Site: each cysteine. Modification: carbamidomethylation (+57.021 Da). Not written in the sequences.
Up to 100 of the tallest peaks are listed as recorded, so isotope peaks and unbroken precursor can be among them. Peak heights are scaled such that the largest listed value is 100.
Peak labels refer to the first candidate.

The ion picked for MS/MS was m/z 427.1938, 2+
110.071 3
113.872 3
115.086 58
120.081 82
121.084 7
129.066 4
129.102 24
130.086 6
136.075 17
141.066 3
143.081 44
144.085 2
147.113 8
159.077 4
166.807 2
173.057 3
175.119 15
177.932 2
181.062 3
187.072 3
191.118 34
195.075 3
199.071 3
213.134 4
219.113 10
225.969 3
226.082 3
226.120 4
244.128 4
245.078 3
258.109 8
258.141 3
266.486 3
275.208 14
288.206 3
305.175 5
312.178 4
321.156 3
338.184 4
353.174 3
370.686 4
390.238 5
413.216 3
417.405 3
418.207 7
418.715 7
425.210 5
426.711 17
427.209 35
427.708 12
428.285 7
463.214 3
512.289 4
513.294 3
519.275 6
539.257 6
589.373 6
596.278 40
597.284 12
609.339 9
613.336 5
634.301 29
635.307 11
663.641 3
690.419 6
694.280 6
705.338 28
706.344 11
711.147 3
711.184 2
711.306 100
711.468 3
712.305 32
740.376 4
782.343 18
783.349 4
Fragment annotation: 175.119 y1 +R | 338.184 y2 +Y | 425.210 y3 +S | 539.257 y4 +N | 596.278 y5 +G | 711.306 y6 +D | 782.343 y7 +A | 143.081 b2 +AA | 258.109 b3 +D | 321.156 y2-NH3 | 694.280 y6-NH3 | 115.086 a2 | 159.077 int. AD-CO | 173.057 int. DG | 187.072 int. AD | 136.075 imm Y | 144.085 b2 isotope | 597.284 y5 isotope | 712.305 y6 isotope | 783.349 y7 isotope
Top hit: AADGNSYR, 99%
Mods: none | Chemical formula: C34H52N12O14 | Precursor error: +0.5 ppm | Cleavages seen: 7 of 7

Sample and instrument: In terms of species, the sample is from Scophthalmus maximus. Conditions of this sample: material: liver lipid droplets; time: 48 hours post-injection; treatment: PBS injection (control). Peptides were generated by digestion with trypsin. Spectra were acquired by HCD fragmentation; the instrument was Q Exactive HF.